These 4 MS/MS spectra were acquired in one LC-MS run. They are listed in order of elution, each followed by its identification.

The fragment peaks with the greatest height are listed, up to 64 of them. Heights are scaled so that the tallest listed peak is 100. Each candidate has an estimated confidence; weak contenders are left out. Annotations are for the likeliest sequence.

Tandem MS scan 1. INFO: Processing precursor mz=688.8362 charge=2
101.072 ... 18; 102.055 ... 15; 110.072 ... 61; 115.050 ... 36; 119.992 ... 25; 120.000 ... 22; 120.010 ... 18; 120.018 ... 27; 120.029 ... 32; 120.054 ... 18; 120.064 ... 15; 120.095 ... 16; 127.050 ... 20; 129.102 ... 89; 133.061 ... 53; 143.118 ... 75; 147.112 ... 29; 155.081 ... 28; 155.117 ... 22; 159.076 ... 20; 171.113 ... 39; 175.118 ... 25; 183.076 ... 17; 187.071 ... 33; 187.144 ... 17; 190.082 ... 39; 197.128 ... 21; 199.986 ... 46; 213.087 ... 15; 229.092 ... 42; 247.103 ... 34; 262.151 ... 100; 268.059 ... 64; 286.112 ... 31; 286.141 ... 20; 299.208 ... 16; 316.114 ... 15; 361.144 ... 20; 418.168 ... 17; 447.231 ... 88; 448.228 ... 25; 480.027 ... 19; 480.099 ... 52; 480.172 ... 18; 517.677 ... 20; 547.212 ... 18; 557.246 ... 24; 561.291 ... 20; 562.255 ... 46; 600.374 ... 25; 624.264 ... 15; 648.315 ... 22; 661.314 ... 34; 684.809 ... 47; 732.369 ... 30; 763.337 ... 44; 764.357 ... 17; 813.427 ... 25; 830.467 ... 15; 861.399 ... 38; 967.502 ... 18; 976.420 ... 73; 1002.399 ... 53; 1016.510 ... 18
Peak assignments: {"133.061": "y2 +GG", "190.082": "y3 +G", "247.103": "y4 +G", "361.144": "y6 +GG", "418.168": "y7 +G", "547.212": "y8 +E", "299.208": "b3 +KVA", "600.374": "b6 +STL", "830.467": "b8 +TE", "1016.510": "b10 +EG", "115.050": "y2-H2O", "229.092": "y4-H2O", "813.427": "b8-NH3", "102.055": "Imm-E"}
Suggested sequence: KVASTLTEEGGGGGGG
Confidence: 90%
Species: Homo sapiens

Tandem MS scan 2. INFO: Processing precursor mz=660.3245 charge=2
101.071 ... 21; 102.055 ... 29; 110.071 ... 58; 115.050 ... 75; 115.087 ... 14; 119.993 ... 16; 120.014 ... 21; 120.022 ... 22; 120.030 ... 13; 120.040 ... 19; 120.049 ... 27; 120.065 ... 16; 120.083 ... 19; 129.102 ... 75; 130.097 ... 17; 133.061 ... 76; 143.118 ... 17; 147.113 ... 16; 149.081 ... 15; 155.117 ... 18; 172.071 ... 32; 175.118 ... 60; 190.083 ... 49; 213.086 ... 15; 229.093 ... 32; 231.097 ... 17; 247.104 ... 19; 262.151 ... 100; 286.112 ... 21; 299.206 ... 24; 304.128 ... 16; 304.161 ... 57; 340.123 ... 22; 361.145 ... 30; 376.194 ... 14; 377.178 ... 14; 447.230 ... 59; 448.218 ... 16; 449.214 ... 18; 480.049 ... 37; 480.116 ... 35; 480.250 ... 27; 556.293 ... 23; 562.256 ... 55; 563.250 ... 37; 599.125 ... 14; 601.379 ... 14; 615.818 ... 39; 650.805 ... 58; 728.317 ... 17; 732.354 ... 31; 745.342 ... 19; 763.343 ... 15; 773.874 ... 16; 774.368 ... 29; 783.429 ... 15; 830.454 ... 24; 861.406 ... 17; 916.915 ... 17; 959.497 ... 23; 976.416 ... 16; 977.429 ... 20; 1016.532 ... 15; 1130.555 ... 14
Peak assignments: {"133.061": "y2 +GG", "190.083": "y3 +G", "247.104": "y4 +G", "304.128": "y5 +G", "361.145": "y6 +G", "299.206": "b3 +KVA", "830.454": "b8", "959.497": "b9 +E", "480.250": "b9++", "1016.532": "b10 +G", "1130.555": "b12 +GG", "115.050": "y2-H2O", "172.071": "y3-H2O", "229.093": "y4-H2O", "102.055": "Imm-E"}
Suggested sequence: KVASTLTEEGGGGGG
Confidence: 99%
Species: Homo sapiens

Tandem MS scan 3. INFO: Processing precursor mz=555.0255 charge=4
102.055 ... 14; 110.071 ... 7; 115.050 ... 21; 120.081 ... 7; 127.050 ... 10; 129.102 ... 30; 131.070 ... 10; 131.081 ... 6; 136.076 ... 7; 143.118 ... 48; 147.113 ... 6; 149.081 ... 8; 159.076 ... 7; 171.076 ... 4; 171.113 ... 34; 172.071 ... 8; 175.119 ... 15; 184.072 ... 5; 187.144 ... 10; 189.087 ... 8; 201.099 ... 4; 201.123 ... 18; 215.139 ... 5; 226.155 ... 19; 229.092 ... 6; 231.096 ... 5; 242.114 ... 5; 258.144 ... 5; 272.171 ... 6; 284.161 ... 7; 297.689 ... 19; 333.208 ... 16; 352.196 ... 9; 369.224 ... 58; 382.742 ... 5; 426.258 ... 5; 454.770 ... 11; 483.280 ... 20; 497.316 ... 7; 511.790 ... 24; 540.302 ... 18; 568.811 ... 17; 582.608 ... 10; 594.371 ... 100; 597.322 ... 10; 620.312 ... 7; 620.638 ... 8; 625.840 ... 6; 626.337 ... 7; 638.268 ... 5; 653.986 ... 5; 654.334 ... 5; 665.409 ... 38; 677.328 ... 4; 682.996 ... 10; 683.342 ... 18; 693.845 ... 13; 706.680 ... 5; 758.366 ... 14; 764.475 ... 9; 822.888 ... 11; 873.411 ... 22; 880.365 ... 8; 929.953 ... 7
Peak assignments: {"175.119": "y1 +R", "272.171": "y2 +P", "369.224": "y3 +P", "497.316": "y4 +K", "594.371": "y5 +P", "297.689": "y5++", "665.409": "y6 +A", "333.208": "y6++", "764.475": "y7 +V", "382.742": "y7++", "426.258": "y8++ +S", "454.770": "y9++ +G", "483.280": "y10++ +G", "511.790": "y11++ +G", "540.302": "y12++ +G", "568.811": "y13++ +G", "597.322": "y14++ +G", "758.366": "y18++", "822.888": "y19++ +E", "873.411": "y20++ +T", "582.608": "y20+++", "929.953": "y21++ +L", "653.986": "y22+++ +T", "682.996": "y23+++ +S", "706.680": "y24+++ +A", "171.113": "b2 +VA", "258.144": "b3 +S", "352.196": "y3-NH3", "143.118": "a2", "115.050": "GG internal", "131.081": "AS-CO internal", "159.076": "AS internal", "171.076": "ST-H2O internal", "172.071": "GGG internal", "187.144": "TL-CO internal", "189.087": "ST internal", "215.139": "TL internal", "226.155": "PK internal", "229.092": "GGGG internal", "231.096": "TE internal", "102.055": "Imm-E"}
Suggested sequence: VASTLTEEGGGGGGGGGSVAPKPPR with a sodium ion in place of a proton (+21.982 Da); the site is not settled
Confidence: 90%
Species: Homo sapiens

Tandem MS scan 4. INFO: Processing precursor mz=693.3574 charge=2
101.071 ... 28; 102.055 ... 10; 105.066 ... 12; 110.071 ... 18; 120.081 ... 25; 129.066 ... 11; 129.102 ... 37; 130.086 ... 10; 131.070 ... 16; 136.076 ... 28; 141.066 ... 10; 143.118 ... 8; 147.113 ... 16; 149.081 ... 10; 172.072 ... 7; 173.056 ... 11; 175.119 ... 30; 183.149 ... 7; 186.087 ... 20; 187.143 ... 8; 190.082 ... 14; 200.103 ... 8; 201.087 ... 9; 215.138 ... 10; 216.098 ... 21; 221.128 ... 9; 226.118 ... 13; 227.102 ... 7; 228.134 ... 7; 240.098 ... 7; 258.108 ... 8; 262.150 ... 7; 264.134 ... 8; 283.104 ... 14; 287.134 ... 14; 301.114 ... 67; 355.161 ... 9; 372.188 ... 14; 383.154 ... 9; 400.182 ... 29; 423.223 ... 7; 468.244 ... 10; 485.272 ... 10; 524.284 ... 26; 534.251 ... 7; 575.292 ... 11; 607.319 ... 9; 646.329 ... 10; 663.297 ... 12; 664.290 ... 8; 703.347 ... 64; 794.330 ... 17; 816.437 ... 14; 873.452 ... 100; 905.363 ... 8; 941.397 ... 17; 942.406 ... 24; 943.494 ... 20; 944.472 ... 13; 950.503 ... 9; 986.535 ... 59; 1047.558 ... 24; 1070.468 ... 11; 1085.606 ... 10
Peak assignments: {"175.119": "y1 +R", "262.150": "y2 +S", "575.292": "y5 +GQQ", "646.329": "y6 +A", "703.347": "y7 +G", "816.437": "y8 +I", "873.452": "y9 +G", "986.535": "y10 +I", "1085.606": "y11 +V", "173.056": "b2 +N[Deamidated]G", "301.114": "b3 +Q", "400.182": "b4 +V", "283.104": "b3-H2O", "383.154": "b4-NH3", "372.188": "a4", "186.087": "GAG internal", "228.134": "GIG internal", "101.071": "Imm-Q"}
Suggested sequence: N[Deamidated]GQVIGIGAGQQSR
Confidence: 98%
Species: Homo sapiens

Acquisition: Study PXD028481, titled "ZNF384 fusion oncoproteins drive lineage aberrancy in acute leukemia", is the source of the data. Species: Homo sapiens. Sample details: extract: RIME chromatin immunoprecipitation. Protein digestion was performed with trypsin. Fragment spectra were generated by HCD and measured on Q Exactive.